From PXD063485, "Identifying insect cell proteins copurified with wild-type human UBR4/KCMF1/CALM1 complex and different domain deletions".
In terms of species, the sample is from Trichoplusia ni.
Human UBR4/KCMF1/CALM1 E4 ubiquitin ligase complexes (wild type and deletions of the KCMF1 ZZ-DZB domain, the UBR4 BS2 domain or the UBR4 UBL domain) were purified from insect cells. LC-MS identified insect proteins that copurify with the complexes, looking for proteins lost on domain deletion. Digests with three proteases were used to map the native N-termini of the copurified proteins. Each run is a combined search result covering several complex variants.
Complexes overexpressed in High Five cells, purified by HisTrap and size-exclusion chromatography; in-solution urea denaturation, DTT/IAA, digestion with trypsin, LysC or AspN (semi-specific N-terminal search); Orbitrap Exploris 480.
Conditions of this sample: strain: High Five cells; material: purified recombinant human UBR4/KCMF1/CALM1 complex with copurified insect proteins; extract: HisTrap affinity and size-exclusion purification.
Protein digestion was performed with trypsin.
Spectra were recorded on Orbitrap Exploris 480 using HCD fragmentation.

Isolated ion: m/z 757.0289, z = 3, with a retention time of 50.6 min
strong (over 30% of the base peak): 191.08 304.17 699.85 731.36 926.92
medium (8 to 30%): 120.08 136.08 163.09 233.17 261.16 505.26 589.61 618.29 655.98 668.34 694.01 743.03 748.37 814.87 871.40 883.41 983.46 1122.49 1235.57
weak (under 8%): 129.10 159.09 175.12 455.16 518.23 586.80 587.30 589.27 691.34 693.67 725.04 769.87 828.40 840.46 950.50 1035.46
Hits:
1) [+43.0058]-FLLSHDDPERAVDPEMQAR, probability 85%
2) something unlisted, probability 15%
Monoisotopic mass: 2268.0593 Da; Precursor error: +2.4 ppm; Cleavages seen: 10 of 18; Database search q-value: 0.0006; Protein: Ankyrin repeat domain-containing protein 17 isoform X1 (LOC113496677, A0A7E5VUF2); Residues: 92-110; Neutral mass: 2268.065 Da; Order not shown by the fragments: P8-E9, R10-D13, P14-E15, M16-A18
Annotation:
mz,ion
731.36,y6
699.85,y12++
191.08,b1
926.92,y16++
304.17,b2
668.34,internal-PERAVD
983.46,y17++
163.09,a1
814.87,y14++
883.41,y15++
120.08,imm(F)
618.29,y16+++
505.26,y4
655.98,y17+++
871.40,b7
694.01,y18+++ isotope
769.87,b13++
455.16,internal-SHDD
175.12,y1
587.30,y10++ isotope
693.67,y18+++
691.34,y12-NH3++
586.80,y10++